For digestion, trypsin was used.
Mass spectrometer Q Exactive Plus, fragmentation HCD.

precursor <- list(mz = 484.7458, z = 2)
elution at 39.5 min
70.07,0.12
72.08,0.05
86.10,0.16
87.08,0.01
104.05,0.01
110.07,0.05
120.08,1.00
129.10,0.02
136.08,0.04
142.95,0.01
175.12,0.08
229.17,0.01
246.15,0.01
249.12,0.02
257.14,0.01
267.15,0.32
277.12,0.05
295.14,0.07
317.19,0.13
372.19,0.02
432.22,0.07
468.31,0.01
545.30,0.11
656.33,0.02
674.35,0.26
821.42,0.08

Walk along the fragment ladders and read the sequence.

The precursor is at m/z 484.7458, its charge is 2+, and its neutral mass is 967.477 Da.

Here is the y series, read from the C-terminus and starting from water plus a proton (19.018):
y1 175.12: +156.10 = R
y2 246.15: +71.03 = A
y3 317.19: +71.04 = A
y4 432.22: +115.03 = D
y5 545.30: +113.08 = L/I
y6 674.35: +129.05 = E
y7 821.42: +147.07 = F
Delta (MH+ - last y): 147.06 = F

Record: peptide FFELDAAR, matched; mass 967.476 Da, calculated. These steps cannot tell L from I.

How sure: very strong, 99%
Fragment matches:
120.08: imm F
267.15: a2
674.35: y6
86.10: imm L/I
317.19: y3
545.30: y5
175.12: y1
821.42: y7
432.22: y4
295.14: b2
277.12: int(FE)
249.12: int(FE-CO)
656.33: y6-H2O
246.15: y2